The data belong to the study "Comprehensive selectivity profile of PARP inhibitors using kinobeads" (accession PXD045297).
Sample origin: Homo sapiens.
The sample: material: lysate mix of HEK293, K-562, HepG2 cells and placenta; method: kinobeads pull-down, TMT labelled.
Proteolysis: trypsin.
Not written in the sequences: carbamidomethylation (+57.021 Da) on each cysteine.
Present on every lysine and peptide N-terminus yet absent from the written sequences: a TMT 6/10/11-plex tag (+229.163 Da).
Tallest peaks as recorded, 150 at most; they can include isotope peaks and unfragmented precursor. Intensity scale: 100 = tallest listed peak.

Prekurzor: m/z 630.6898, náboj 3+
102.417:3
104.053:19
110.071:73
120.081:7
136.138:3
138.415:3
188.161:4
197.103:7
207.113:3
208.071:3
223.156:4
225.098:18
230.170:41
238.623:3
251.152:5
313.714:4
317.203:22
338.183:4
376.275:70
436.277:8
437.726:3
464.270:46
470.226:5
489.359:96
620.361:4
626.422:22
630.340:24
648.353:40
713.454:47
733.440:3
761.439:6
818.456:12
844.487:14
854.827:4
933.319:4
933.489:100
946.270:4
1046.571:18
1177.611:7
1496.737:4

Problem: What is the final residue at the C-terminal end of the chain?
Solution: Lysine (K)

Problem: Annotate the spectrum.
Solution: 104.05 [Imm-M]; 110.07 [Imm-H]; 120.08 [Imm-F]; 197.10 [internal SH-CO]; 223.16 [internal HL-CO]; 225.10 [internal SH]; 230.17 [whole tag]; 251.15 [internal HL]; 313.71 [y3++]; 317.20 [b1+]; 338.18 [internal SHL]; 376.28 [y1+]; 436.28 [a2+]; 464.27 [b2+]; 470.23 [internal PSLGD]; 489.36 [y2+]; 620.36 [a4+]; 626.42 [y3+]; 648.35 [b4+]; 713.45 [y4+]; 733.44 [a5+]; 761.44 [b5+]; 818.46 [b6+]; 844.49 [y5+]; 933.49 [b7+]; 1046.57 [b8+]; 1177.61 [b9+]

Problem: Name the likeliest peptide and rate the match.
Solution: SFPSLGDLMSHLK (confident, 99%)

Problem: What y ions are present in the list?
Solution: y1, y2, y3, y4 and y5.

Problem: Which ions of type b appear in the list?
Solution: b1, b2, b4, b5, b6, b7, b8 and b9.

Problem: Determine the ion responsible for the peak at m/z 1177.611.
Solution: mz=1177.611; ion=b9+; description=the first 9 residues (SFPSLGDLM), charge 1+

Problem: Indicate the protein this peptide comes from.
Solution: Tyrosine-protein kinase JAK1 (JAK1, P23458), residues 515 to 527.